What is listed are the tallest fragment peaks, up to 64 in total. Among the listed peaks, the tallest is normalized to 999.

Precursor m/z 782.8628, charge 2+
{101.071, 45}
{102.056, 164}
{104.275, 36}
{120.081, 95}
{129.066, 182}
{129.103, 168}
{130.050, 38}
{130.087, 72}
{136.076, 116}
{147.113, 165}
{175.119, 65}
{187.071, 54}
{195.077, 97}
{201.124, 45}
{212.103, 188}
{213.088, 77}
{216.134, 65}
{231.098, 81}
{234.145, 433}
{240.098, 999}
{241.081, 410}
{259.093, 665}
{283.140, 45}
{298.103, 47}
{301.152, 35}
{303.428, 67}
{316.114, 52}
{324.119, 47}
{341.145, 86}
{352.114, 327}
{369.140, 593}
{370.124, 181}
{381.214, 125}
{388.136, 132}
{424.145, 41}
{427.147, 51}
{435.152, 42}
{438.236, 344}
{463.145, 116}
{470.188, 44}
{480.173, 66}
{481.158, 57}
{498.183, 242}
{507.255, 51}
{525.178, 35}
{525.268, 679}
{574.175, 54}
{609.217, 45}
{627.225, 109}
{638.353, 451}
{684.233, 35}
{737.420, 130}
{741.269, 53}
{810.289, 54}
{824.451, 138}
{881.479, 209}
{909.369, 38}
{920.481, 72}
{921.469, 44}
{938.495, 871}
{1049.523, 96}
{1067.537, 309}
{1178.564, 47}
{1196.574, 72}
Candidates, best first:
1. [-17.0265]-QQEEEGGSVLSGFSK [99%]
Modified residues: cyclisation to pyroglutamate on the N-terminus
Calculated mass: 1563.7053 Da
Share of listed intensity explained: 89%
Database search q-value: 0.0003
Peak annotations:
{101.071, 45} "immonium Q"
{102.056, 164} "immonium E"
{104.275, 36} "?"
{120.081, 95} "immonium F"
{129.066, 182} "?"
{129.103, 168} "y1-H2O"
{130.050, 38} "?"
{130.087, 72} "y1-NH3"
{136.076, 116} "?"
{147.113, 165} "y1"
{175.119, 65} "?"
{187.071, 54} "internal EG"
{195.077, 97} "?"
{201.124, 45} "internal LS"
{212.103, 188} "a2"
{213.088, 77} "?"
{216.134, 65} "y2-H2O"
{231.098, 81} "internal EE-CO"
{234.145, 433} "y2"
{240.098, 999} "b2"
{241.081, 410} "internal EE-H2O"
{259.093, 665} "internal EE"
{283.140, 45} "?"
{298.103, 47} "internal EEG-H2O"
{301.152, 35} "internal GGSV"
{303.428, 67} "?"
{316.114, 52} "internal EEG"
{324.119, 47} "?"
{341.145, 86} "a3"
{352.114, 327} "b3-NH3"
{369.140, 593} "b3"
{370.124, 181} "internal EEE-H2O"
{381.214, 125} "y3"
{388.136, 132} "internal EEE"
{424.145, 41} "?"
{427.147, 51} "?"
{435.152, 42} "?"
{438.236, 344} "y4"
{463.145, 116} "?"
{470.188, 44} "a4"
{480.173, 66} "b4-H2O"
{481.158, 57} "b4-NH3"
{498.183, 242} "b4"
{507.255, 51} "y5-H2O"
{525.178, 35} "?"
{525.268, 679} "y5"
{574.175, 54} "?"
{609.217, 45} "b5-H2O"
{627.225, 109} "b5"
{638.353, 451} "y6"
{684.233, 35} "?"
{737.420, 130} "y7"
{741.269, 53} "b7"
{810.289, 54} "b8-H2O"
{824.451, 138} "y8"
{881.479, 209} "y9"
{909.369, 38} "?"
{920.481, 72} "y10-H2O"
{921.469, 44} "y10-NH3"
{938.495, 871} "y10"
{1049.523, 96} "y11-H2O"
{1067.537, 309} "y11"
{1178.564, 47} "y12-H2O"
{1196.574, 72} "y12"

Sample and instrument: The proteins underwent trypsin digestion. How were the ions fragmented? By HCD.